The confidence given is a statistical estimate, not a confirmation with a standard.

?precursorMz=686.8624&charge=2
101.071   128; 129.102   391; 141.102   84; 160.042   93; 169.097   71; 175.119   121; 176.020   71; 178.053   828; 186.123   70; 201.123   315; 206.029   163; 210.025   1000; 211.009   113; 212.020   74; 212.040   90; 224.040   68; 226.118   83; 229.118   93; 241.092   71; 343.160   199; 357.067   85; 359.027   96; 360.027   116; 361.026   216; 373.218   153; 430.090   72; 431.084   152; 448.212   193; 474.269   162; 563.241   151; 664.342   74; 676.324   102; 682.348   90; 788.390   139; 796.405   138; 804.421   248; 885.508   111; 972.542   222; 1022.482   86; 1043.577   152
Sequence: GNSAASGQLLTPTR (confidence 90%)
Mods: none; Calculated monoisotopic mass: 1371.7106 Da; Precursor error: -0.3 ppm; Matched intensity: 16%; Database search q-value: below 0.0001; Measured neutral mass: 1371.710 Da
Peak identities:
- imm Q, 101.071
- y1, 175.119
- b3-H2O, 241.092
- y3, 373.218
- y4, 474.269
- y8, 885.508
- y9, 972.542
- y10, 1043.577

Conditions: Derived from Arabidopsis thaliana. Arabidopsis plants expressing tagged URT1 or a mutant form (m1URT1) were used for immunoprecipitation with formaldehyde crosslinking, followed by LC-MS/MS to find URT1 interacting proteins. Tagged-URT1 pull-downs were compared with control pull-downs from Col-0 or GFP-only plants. The peptides result from digestion with trypsin.